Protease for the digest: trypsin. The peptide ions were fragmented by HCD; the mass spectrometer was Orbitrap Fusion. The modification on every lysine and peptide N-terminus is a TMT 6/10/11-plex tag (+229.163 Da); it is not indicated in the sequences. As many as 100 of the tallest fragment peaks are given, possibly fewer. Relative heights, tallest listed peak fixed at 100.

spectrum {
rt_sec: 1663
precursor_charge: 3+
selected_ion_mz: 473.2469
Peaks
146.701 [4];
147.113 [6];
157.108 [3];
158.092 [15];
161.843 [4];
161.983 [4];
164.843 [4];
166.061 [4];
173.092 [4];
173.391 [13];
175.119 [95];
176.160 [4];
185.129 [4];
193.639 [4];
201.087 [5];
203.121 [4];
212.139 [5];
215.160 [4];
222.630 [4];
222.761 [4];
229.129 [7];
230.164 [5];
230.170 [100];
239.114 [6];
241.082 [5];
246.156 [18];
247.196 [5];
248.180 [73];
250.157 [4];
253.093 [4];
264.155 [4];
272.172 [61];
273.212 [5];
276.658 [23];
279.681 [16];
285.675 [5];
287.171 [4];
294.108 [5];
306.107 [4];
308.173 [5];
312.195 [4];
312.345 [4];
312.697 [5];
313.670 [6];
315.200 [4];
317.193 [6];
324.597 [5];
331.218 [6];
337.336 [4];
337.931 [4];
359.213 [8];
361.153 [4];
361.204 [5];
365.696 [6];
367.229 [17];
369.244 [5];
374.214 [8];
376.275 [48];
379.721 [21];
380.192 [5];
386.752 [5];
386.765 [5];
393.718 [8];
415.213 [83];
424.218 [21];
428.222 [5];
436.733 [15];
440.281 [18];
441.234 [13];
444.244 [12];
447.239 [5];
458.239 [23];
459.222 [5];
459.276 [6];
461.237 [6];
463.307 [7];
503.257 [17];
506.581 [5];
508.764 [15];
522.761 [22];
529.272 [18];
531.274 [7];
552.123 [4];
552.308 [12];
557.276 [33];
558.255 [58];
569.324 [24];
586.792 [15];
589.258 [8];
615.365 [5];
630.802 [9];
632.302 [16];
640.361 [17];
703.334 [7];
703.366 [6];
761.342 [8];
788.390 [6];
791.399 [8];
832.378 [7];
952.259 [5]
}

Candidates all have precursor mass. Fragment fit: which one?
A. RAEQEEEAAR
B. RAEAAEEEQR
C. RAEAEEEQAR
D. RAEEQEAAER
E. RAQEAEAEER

C fits best.

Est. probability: 99%
Ions assigned: 157.108 = y1-H2O, 158.092 = y1-NH3, 175.119 = y1, 193.639 = b1++, 229.129 = y2-NH3, 230.170 = cleaved tag, 246.156 = y2, 374.214 = y3, 393.718 = b5++, 440.281 = b2-NH3, 458.239 = b6++, 503.257 = y4, 522.761 = b7++, 569.324 = b3-NH3, 586.792 = b8++, 632.302 = y5, 640.361 = b4-NH3, 761.342 = y6, 832.378 = y7